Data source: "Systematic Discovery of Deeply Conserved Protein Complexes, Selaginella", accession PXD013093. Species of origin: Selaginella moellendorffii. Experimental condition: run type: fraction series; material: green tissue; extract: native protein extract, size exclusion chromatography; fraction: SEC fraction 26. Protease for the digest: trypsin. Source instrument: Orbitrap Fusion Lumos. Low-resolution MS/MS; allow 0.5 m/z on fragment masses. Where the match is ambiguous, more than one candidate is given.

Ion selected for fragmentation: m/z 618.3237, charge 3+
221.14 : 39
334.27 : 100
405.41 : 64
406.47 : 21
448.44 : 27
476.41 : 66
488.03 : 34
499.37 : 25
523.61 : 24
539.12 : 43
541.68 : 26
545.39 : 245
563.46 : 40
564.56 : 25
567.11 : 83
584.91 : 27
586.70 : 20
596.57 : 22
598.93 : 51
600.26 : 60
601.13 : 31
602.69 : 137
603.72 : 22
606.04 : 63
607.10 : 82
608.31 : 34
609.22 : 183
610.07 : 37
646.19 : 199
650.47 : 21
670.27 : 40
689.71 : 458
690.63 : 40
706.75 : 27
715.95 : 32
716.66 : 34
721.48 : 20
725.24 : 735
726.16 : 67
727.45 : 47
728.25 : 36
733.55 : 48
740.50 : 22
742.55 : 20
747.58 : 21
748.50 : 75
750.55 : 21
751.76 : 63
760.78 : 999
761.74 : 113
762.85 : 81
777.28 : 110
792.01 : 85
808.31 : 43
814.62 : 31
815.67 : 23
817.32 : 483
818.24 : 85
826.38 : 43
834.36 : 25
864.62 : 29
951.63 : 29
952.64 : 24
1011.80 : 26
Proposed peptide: GYLAASSASAYSHVSLLR
Estimated confidence: 99%
Other candidates: n/a
Calculated mass: 1851.9479 Da
Bonds covered: 8 of 17
Measured neutral mass: 1851.949 Da
Fragment assignments: 221.14 -> b2 | 334.27 -> b3 | 405.41 -> b4 | 476.41 -> b5 | 523.61 -> y9++ | 545.39 -> b6-H2O or y16+++ | 563.46 -> b6 | 567.11 -> y10++ | 602.69 -> y11++ | 646.19 -> y12++ | 650.47 -> b7 | 689.71 -> y13++ | 721.48 -> b8 | 725.24 -> y14++ | 760.78 -> y15++ | 817.32 -> y16++